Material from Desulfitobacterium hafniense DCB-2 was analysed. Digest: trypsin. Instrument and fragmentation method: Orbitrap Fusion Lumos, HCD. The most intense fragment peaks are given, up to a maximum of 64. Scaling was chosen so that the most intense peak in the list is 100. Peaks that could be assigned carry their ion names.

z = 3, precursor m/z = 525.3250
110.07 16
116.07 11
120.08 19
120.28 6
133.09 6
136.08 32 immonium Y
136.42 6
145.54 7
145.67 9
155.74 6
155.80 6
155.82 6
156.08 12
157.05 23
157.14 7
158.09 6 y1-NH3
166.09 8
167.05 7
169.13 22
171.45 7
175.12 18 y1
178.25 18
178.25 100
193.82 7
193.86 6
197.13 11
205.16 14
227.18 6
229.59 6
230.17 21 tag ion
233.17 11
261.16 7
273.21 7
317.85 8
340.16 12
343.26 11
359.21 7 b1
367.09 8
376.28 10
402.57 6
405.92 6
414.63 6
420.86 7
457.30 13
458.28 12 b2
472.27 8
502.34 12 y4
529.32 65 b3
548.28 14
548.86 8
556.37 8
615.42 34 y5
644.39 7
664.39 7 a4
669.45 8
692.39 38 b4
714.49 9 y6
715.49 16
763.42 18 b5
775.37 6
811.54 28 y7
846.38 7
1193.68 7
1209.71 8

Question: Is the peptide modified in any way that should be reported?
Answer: Yes, modified as follows: a TMT 6/10/11-plex tag on the N-terminus.

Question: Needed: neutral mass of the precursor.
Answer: Using (m/z − 1.00728) × 3, the mass is 1572.953 Da.

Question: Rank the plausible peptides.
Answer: [TMT6plex]-EVAYAPVILTLR (confidence 0.99)

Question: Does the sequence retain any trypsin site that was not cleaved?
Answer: There are none.

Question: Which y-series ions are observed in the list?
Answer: y1, y4, y5, y6 and y7.

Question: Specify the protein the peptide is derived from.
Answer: Uncharacterized protein (Dhaf_3409, B8FPJ5), residues 85 to 96.

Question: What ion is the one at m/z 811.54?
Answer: m/z 811.54, ion y7, the last 7 residues (PVILTLR), charge 1+.